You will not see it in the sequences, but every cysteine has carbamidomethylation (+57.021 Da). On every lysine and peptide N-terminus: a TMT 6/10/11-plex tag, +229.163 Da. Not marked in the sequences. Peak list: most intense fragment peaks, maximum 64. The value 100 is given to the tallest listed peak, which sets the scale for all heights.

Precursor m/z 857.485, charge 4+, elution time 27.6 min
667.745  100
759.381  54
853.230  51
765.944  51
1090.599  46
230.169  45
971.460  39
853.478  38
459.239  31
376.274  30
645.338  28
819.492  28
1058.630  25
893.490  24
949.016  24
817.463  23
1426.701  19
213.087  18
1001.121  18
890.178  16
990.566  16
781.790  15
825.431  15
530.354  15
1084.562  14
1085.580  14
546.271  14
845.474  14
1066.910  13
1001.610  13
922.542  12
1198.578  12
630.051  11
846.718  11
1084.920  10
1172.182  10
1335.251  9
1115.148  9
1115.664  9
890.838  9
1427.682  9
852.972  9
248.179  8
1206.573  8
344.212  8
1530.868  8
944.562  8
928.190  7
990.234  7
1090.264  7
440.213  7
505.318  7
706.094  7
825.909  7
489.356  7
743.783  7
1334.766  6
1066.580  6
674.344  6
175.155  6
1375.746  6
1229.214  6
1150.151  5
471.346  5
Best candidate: NDSVNPDINIDLKPTAVLRPYQEK
Estimated probability: 99%
PTMs: only the fixed ones
Bond coverage: 15 of 23
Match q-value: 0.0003
Order taken from the database: P6-D7, P14-R19, P20-Q22
Labelled peaks:
376.274	y1
505.318	y2
893.490	y5
1530.868	y11
765.944	y11++
944.562	y12++
630.051	y12+++
1001.121	y13++
667.745	y13+++
1058.630	y14++
706.094	y14+++
743.783	y15+++
1172.182	y16++
781.790	y16+++
819.492	y17+++
1334.766	y19++
890.178	y19+++
928.190	y20+++
990.234	y22+++
344.212	b1
459.239	b2
546.271	b3
645.338	b4
759.381	b5
971.460	b7
1198.578	b9
1426.701	b11
949.016	b13++
845.474	b19+++
852.972	precursor-H2O++++
853.230	precursor-NH3++++
213.087	int(PD)
440.213	int(NPDI)
471.346	int(LK)
230.169	whole tag
853.478	precursor-NH3++++ isotope
990.566	y22+++ isotope

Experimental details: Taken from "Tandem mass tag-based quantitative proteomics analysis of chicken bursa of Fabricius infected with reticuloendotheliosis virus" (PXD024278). The sample originates from Gallus gallus. Recorded for this sample: strain: specific-pathogen-free chicken; material: bursa of Fabricius; fraction: 5. Proteins were digested with trypsin. The measurements used Q Exactive Plus as the mass spectrometer and HCD for fragmentation.